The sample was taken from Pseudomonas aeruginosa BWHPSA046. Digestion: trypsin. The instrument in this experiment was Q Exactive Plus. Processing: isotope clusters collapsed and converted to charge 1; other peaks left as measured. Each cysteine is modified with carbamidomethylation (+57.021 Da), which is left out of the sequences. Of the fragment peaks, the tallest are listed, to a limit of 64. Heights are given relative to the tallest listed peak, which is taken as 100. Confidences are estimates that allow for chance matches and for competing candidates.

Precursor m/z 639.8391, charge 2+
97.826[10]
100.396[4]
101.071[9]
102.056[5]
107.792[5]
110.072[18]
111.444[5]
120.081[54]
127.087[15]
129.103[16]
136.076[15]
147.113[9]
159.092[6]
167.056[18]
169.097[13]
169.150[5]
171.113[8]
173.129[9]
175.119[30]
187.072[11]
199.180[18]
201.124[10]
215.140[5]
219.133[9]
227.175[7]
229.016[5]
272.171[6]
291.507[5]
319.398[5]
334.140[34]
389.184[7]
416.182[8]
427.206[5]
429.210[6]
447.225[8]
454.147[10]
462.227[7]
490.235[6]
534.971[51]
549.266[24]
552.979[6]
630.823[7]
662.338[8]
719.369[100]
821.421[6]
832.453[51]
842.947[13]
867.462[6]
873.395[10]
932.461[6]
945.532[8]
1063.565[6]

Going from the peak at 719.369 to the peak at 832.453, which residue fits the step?
The gap equals 113.084 and corresponds to leucine or isoleucine (L/I), which has a residue mass of 113.084.

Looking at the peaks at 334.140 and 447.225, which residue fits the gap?
The peaks are 113.085 apart, matching leucine or isoleucine (L/I) with residue mass 113.084.

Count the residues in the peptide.
12 residues in total.

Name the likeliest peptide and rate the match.
EGFLLGLSGTER
Est. probability: 0.99

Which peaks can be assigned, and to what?
175.12,y1
462.23,y4
549.27,y5
719.37,y7
832.45,y8
945.53,y9
187.07,b2
334.14,b3
447.23,b4
429.21,b4-H2O
102.06,a1
171.11,int. LG
173.13,int. LS-CO
199.18,int. LL-CO
201.12,int. LS
227.18,int. LL
120.08,immonium F